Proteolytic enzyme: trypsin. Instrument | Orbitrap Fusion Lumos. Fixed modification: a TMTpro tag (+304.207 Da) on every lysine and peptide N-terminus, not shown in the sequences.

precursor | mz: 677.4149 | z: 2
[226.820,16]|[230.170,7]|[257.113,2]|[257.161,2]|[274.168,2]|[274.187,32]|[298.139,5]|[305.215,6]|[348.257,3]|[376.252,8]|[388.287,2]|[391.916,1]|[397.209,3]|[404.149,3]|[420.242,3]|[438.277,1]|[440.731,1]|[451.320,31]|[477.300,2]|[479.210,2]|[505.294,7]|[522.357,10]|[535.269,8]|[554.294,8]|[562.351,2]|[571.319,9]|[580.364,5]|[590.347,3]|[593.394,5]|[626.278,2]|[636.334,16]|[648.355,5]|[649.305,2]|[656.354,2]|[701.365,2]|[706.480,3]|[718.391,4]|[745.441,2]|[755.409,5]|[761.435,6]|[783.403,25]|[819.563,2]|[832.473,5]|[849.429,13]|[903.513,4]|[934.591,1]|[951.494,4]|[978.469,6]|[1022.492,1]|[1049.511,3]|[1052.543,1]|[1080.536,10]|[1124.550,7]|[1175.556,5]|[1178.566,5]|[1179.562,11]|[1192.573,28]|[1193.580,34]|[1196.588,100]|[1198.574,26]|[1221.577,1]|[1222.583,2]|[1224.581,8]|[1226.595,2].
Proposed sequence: DDLLAAK
Assignment confidence: 0.85
Other possibilities: DDLIAAK, probability 0.10
I/L variants: identical fragment masses.
PTMs: only the fixed ones
Mass error: -0.6 ppm
Bonds covered: 6 of 6
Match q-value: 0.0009
Residues whose order the peaks leave open: none
Ion assignments (top candidate): [(305.22, "whole tag"), (420.24, "b1"), (451.32, "y1"), (522.36, "y2"), (535.27, "b2"), (593.39, "y3"), (648.36, "b3"), (706.48, "y4"), (761.44, "b4"), (819.56, "y5"), (832.47, "b5"), (903.51, "b6"), (934.59, "y6")]